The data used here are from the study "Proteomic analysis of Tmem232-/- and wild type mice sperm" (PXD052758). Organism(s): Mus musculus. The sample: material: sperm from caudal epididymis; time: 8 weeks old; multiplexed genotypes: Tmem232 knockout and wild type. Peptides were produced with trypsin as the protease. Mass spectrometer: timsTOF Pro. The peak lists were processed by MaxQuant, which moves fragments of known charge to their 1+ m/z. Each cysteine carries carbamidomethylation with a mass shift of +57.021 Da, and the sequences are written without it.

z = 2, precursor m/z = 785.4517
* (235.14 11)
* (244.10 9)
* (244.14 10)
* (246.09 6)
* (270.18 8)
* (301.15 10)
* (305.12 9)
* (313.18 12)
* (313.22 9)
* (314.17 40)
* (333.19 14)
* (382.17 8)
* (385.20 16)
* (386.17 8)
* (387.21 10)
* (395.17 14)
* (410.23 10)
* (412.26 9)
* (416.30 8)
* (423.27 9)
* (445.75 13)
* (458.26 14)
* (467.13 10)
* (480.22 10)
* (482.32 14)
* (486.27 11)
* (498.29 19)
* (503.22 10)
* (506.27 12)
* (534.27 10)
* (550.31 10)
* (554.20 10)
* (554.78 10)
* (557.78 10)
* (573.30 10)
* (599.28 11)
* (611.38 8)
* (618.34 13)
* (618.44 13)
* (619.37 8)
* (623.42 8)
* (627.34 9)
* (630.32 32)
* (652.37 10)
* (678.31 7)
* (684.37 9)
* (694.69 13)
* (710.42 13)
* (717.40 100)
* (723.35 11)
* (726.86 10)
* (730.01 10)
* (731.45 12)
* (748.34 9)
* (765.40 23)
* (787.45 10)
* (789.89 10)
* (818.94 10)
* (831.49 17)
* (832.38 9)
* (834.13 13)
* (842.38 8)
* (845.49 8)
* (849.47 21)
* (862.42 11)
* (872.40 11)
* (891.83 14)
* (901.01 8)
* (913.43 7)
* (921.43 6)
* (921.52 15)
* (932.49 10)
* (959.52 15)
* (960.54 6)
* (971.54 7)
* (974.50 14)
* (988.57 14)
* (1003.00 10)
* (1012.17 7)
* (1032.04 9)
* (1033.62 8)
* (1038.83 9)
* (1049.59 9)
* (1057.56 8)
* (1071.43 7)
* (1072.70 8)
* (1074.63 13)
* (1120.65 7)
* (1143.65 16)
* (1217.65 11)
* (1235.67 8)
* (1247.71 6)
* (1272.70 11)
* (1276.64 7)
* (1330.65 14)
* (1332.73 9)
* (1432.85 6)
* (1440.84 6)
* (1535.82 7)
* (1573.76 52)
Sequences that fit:
#1 AIIEAIEIPQFIGR (confidence 90%)
PTMs: none
Molecular formula: C73H120N18O20
Monoisotopic mass: 1568.8926 Da
Precursor mass error: -2.4 ppm
Protein: Isoform 2 of Pikachurin (Egflam, Q4VBE4-2)
Location: 822-835
Precursor neutral mass: 1568.889 Da
Order taken from the database: A1-I3, E7-I8, P9-R14
Fragment ions:
| m/z | ion |
|---|---|
| 498.29 | b5 |
| 611.38 | b6 |
| 717.40 | y6 |
| 959.52 | y8 |
| 1143.65 | y10 |
| 1272.70 | y11 |